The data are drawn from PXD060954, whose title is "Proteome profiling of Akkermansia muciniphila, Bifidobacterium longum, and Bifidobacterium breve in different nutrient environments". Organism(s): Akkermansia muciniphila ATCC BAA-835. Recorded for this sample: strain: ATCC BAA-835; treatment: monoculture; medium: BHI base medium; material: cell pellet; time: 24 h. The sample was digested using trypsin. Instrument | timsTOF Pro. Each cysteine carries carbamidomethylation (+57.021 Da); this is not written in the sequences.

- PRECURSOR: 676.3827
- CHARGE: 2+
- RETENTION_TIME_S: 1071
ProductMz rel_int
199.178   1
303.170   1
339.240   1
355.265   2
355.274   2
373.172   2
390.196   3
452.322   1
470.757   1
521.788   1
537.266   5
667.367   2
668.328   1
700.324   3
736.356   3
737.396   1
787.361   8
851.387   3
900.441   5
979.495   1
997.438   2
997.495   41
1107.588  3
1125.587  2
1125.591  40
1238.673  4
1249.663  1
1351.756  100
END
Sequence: LLKPLSYFQDK, secure, 99%
Modifications: none
Molecular formula: C65H102N14O17
Calculated monoisotopic mass: 1350.7547 Da
Mass error: -2.9 ppm
Share of listed intensity explained: 91%
Cleavages seen: 8 of 10
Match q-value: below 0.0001
Taxon: Akkermansia muciniphila
Measured neutral mass: 1350.751 Da
Order not fixed by the main ion series: Q9-K11
Explained peaks: 1351.756 prec, 997.495 y_8, 1125.591 y_9, 787.361 y_6, 537.266 y_4, 900.441 y_7, 1238.673 y_10, 700.324 y_5, 390.196 y_3, 1107.588 y_9-H2O, 373.172 y_3-NH3, 355.274 b_3, 199.178 a_2, 979.495 y_8-H2O, 452.322 b_4, 339.240 internal-LKP